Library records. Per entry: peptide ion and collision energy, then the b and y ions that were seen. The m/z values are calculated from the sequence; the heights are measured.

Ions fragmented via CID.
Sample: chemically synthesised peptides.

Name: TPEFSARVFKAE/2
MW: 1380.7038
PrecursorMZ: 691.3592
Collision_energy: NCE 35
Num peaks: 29
199.108 2 b2
219.098 3 y2
328.150 9 b3
347.193 13 y3
375.219 2 y6(2+)
395.198 2 b7(2+)
444.732 5 b8(2+)
454.253 2 y8(2+)
475.219 6 b4
494.261 12 y4
518.267 10 b9(2+)
527.788 15 y9(2+)
562.251 5 b5
582.314 95 b10(2+)
592.309 23 y10(2+)
593.329 5 y5
617.833 100 b11(2+)
633.288 7 b6
640.835 36 y11(2+)
749.430 8 y6
789.389 11 b7
820.468 16 y7
888.457 26 b8
907.500 41 y8
1035.526 56 b9
1054.568 28 y9
1163.621 10 b10
1183.611 13 y10
1234.658 2 b11

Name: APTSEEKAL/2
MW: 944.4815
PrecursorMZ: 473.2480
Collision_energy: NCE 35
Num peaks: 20
169.097 9 b2
203.139 8 y2
270.145 8 b3
295.163 1 y5(2+)
331.234 6 y3
338.679 6 y6(2+)
357.177 4 b4
372.182 5 b7(2+)
389.203 27 y7(2+)
407.701 19 b8(2+)
437.729 100 y8(2+)
460.277 18 y4
486.219 6 b5
589.319 15 y5
615.262 6 b6
676.351 28 y6
743.357 18 b7
777.399 41 y7
814.394 24 b8
874.452 2 y8

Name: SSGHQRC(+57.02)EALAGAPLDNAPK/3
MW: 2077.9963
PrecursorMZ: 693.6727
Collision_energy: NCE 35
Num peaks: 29
244.166 1 y2
369.152 2 b4
377.708 8 y7(2+)
429.246 3 y4
471.696 5 b8(2+)
497.210 2 b5
507.215 22 b9(2+)
533.798 2 y11(2+)
544.273 4 y5
563.757 47 b10(2+)
599.275 87 b11(2+)
627.786 33 b12(2+)
653.311 4 b6
657.357 3 y6
663.304 100 b13(2+)
754.409 65 y7
768.373 1 b15(2+)
791.904 2 y15(2+)
813.342 3 b7
825.446 10 y8
855.933 3 y16(2+)
882.468 58 y9
918.426 9 b18(2+)
942.385 1 b8
953.505 31 y10
1013.422 3 b9
1066.589 6 y11
1126.506 2 b10
1325.602 4 b13

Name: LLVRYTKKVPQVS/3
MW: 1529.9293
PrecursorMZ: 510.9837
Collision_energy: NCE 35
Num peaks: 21
205.118 10 y2
227.175 22 b2
373.732 4 b6(2+)
430.230 14 y4
437.779 28 b7(2+)
443.771 28 y8(2+)
482.345 38 b4
501.827 14 b8(2+)
529.298 4 y5
551.361 56 b9(2+)
599.887 100 b10(2+)
603.354 6 y10(2+)
645.408 6 b5
652.888 46 y11(2+)
657.393 30 y6
663.916 76 b11(2+)
709.430 10 y12(2+)
713.451 48 b12(2+)
746.456 4 b6
785.488 2 y7
874.551 4 b7

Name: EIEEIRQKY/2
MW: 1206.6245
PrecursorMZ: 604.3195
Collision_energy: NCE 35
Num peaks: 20
182.081 7 y1
243.134 12 b2
310.176 9 y2
354.214 30 y5(2+)
372.177 10 b3
418.735 16 y6(2+)
438.235 5 y3
449.735 3 b7(2+)
483.256 100 y7(2+)
501.219 10 b4
513.783 52 b8(2+)
539.798 35 y8(2+)
594.336 47 y4
614.303 1 b5
707.420 48 y5
770.404 13 b6
836.462 39 y6
898.463 19 b7
965.505 51 y7
1026.558 8 b8

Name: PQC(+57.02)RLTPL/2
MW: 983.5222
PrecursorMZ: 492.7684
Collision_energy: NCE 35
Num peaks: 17
226.119 8 b2
229.155 76 y2
328.171 1 b5(2+)
330.202 6 y3
378.695 14 b6(2+)
380.213 2 y6(2+)
386.149 2 b3
427.221 21 b7(2+)
443.286 1 y4
444.242 3 y7(2+)
542.250 3 b4
599.388 3 y5
655.334 8 b5
756.382 100 b6
759.418 24 y6
853.435 1 b7
887.477 5 y7

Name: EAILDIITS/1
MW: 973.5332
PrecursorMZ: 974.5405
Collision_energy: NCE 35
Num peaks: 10
314.171 2 b3
427.255 4 b4
542.282 27 b5
548.293 2 y5
655.366 100 b6
661.377 6 y6
768.450 100 b7
774.461 3 y7
845.498 2 y8
869.498 68 b8

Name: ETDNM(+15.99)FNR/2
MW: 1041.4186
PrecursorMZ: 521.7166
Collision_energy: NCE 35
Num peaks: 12
175.119 38 y1
231.098 7 b2
289.162 69 y2
349.158 14 y5(2+)
406.671 24 y6(2+)
436.230 100 y3
457.195 10 y7(2+)
460.167 3 b4
583.266 34 y4
607.203 3 b5
697.309 14 y5
812.336 17 y6

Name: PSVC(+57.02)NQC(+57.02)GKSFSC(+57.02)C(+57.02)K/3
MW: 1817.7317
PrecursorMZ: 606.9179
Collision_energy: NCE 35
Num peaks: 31
185.092 4 b2
284.160 3 b3
307.143 4 y2
351.141 1 y5(2+)
444.191 6 b4
458.704 4 y7(2+)
467.174 4 y3
487.215 5 y8(2+)
516.224 3 b9(2+)
554.206 15 y4
558.234 11 b5
559.740 7 b10(2+)
567.230 8 y9(2+)
631.260 4 y10(2+)
633.274 3 b11(2+)
676.790 2 b12(2+)
686.293 4 b6
688.281 22 y11(2+)
701.275 10 y5
756.805 4 b13(2+)
768.297 79 y12(2+)
788.307 25 y6
817.831 92 y13(2+)
836.820 17 b14(2+)
846.323 16 b7
861.347 100 y14(2+)
903.345 2 b8
916.402 2 y7
973.423 5 y8
1031.440 3 b9
1133.454 2 y9

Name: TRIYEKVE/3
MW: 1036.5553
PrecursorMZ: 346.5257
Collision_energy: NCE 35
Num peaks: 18
129.582 4 b2(2+)
148.060 6 y1
186.124 4 b3(2+)
247.129 3 y2
258.156 42 b2
267.655 10 b4(2+)
332.177 19 b5(2+)
334.169 80 y5(2+)
371.240 64 b3
375.224 32 y3
390.711 22 y6(2+)
396.224 1 b6(2+)
445.758 23 b7(2+)
468.761 17 y7(2+)
504.266 100 y4
534.303 12 b4
663.346 1 b5
667.330 16 y5

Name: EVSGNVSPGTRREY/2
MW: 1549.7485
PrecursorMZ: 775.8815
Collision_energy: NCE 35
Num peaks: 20
439.728 6 y7(2+)
467.225 7 y3
483.244 6 y8(2+)
487.215 3 b5
532.778 5 y9(2+)
542.773 1 b11(2+)
586.283 3 b6
589.799 5 y10(2+)
618.310 10 y11(2+)
620.823 22 b12(2+)
623.326 1 y4
661.826 19 y12(2+)
673.315 3 b7
685.345 64 b13(2+)
711.360 100 y13(2+)
724.374 1 y5
878.448 7 y7
965.480 3 y8
1084.538 5 b11
1240.639 3 b12

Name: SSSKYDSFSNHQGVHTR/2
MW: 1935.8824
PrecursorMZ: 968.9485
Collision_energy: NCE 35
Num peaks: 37
390.198 4 b4
413.226 24 y3
495.214 3 b9(2+)
512.294 4 y4
518.258 3 y9(2+)
553.262 11 b5
569.315 31 y5
591.792 1 y10(2+)
620.765 2 b11(2+)
635.308 2 y11(2+)
668.289 50 b6
684.794 1 b12(2+)
692.821 3 y12(2+)
697.374 32 y6
713.305 2 b13(2+)
755.321 5 b7
774.353 12 y13(2+)
831.369 1 b15(2+)
834.433 27 y7
838.400 4 y14(2+)
881.893 22 b16(2+)
902.389 8 b8
925.432 3 y16(2+)
948.476 16 y8
989.421 2 b9
1035.508 43 y9
1103.464 7 b10
1182.576 17 y10
1240.523 28 b11
1269.608 100 y11
1368.582 25 b12
1384.635 38 y12
1425.603 2 b13
1524.671 26 b14
1547.699 20 y13
1661.730 4 b15
1762.778 10 b16

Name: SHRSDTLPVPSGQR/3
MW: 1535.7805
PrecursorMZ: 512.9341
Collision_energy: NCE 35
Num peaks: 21
272.646 30 y5(2+)
292.133 1 b5(2+)
342.657 2 b6(2+)
360.199 3 y3
370.706 36 y7(2+)
399.199 60 b7(2+)
427.248 3 y8(2+)
447.231 29 y4
468.231 1 b4
477.772 2 y9(2+)
497.259 76 b9(2+)
544.284 100 y5
545.786 28 b10(2+)
589.302 1 b11(2+)
643.352 5 y6
656.852 2 y12(2+)
681.842 1 b13(2+)
684.306 3 b6
740.405 39 y7
797.390 40 b7
993.511 10 b9